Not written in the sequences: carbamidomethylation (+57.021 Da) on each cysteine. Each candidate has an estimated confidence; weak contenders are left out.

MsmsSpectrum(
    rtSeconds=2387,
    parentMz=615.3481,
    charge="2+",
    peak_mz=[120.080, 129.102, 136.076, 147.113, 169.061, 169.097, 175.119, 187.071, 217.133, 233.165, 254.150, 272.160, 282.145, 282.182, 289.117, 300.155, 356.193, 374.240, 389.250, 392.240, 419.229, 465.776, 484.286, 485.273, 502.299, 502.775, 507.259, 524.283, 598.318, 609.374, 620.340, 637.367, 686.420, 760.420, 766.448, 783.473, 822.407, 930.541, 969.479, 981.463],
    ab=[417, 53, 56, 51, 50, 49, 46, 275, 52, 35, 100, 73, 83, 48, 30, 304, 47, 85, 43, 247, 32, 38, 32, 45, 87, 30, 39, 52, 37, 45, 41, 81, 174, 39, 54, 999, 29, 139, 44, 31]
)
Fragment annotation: {"y1": 147.11, "y3": 374.24, "y4": 502.30, "y6": 686.42, "y7": 783.47, "y7^2+": 392.24, "y8": 930.54, "y8^2+": 465.78, "b2": 187.07, "b3": 300.16, "y1-H2O": 129.10, "y4-H2O": 484.29, "y4-NH3": 485.27, "y7-NH3": 766.45, "b2-H2O": 169.06, "b3-H2O": 282.15, "a3": 272.16, "PA internal": 169.10, "PAI internal": 282.18, "IQN internal": 356.19, "PAIQN internal": 524.28, "PAIQNL internal": 637.37, "Imm-F": 120.08}
Top candidate: EGLFPAIQNLK (99%)
Precursor error: +0.1 ppm
Intensity explained: 83%
Protein: Argininosuccinate lyase (argH, A5FED6)
Position in protein: 326-336
Protein's organism: Flavobacterium johnsoniae
Neutral mass: 1228.682 Da
Residues the ladder does not order: E1-G2, A6-I7, N9-L10

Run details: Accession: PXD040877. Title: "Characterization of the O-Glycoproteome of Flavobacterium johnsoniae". The analysed material came from Flavobacterium johnsoniae UW101. The sample: strain: UW101; extract: SDS-PAGE gel bands, trypsin digest. Proteolytic enzyme: trypsin. Instrument for these spectra: Orbitrap Fusion Lumos.